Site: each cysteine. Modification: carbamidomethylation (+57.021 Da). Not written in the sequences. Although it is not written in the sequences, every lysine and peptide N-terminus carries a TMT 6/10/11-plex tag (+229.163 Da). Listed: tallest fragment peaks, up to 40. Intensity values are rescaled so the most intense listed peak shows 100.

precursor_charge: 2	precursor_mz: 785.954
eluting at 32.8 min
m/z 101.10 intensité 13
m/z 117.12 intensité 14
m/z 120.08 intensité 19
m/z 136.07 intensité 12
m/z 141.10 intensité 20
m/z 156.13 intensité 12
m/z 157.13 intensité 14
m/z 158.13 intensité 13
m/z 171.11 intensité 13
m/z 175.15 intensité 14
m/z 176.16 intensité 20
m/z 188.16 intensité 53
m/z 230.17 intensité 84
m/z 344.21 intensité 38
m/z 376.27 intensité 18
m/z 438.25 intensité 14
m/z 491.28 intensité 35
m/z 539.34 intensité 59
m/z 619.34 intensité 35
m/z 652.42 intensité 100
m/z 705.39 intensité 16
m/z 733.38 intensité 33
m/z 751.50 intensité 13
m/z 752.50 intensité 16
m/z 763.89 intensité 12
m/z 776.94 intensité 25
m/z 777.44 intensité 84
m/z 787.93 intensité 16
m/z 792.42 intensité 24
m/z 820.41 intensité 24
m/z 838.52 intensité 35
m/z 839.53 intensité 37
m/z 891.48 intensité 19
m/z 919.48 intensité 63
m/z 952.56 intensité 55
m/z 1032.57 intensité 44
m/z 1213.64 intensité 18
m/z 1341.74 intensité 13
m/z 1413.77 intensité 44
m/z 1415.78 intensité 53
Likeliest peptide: NFQNSVIYK
Reliability: 99%
Modified residues: only the fixed ones | Elemental formula: C67[13C]8H117N15[15N]2O19 | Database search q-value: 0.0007 | Residues the ladder does not order: none
Interpreted peaks:
652.42,y3
230.17,cleaved tag
777.44,precursor-NH3++
919.48,b6
539.34,y2
952.56,y6
1032.57,b7
344.21,b1
839.53,y5 M+1
491.28,b2
838.52,y5
619.34,b3
733.38,b4
776.94,precursor-H2O++
792.42,a5
820.41,b5
120.08,imm(F)
891.48,a6
376.27,y1
705.39,a4
751.50,y4
136.07,imm(Y)

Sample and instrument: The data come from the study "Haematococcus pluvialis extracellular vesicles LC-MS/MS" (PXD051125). Experimental condition: organism: Haematococcus pluvialis; material: extracellular vesicles from culture medium; treatment: high light (350 µmol/m2/s) and sodium acetate (45 mM) stress; extract: exosome protein extraction kit, tryptic peptides; method: TMT labelling, HPLC fractionation, LC-MS/MS. Protein digestion was performed with trypsin.